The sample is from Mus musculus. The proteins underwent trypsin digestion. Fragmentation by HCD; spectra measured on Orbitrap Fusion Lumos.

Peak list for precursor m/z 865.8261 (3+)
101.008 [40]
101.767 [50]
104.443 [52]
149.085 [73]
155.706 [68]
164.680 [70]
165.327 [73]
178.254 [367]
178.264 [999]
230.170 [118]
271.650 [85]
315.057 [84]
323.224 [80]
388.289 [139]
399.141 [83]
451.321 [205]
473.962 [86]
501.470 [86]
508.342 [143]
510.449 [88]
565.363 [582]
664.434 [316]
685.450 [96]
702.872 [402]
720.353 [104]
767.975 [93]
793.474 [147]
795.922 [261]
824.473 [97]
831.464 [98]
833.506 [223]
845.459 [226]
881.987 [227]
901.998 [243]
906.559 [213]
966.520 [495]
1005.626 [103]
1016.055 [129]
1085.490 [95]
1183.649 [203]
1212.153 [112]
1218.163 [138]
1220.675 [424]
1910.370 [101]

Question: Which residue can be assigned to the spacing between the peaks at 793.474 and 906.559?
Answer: They sit 113.085 apart, and that matches leucine or isoleucine (L/I) (residue mass 113.084).

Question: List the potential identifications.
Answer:
  ATLK(tmtpro)DDRGQDVSVLEVGGK(tmtpro) (0.99)

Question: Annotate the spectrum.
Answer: 565.363 is y(3); 966.520 is b(15)^2+; 702.872 is b(10)^2+; 664.434 is y(4); 795.922 is b(12)^2+; 901.998 is b(14)^2+; 881.987 is y(14)^2+; 845.459 is b(13)^2+; 833.506 is b(5); 906.559 is y(6); 451.321 is y(1); 793.474 is y(5); 508.342 is y(2); 1016.055 is b(16)^2+; 1005.626 is y(7); 824.473 is y(13)^2+

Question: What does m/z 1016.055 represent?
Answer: m/z 1016.055, ion b(16)^2+, the first 16 residues (ATLKDDRGQDVSVLEV), charge 2+.

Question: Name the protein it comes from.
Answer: Myomesin 2 (Myom2, Q14BI5), residues 1200 to 1218.

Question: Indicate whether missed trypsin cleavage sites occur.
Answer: 2, C-terminal to K4 and R7.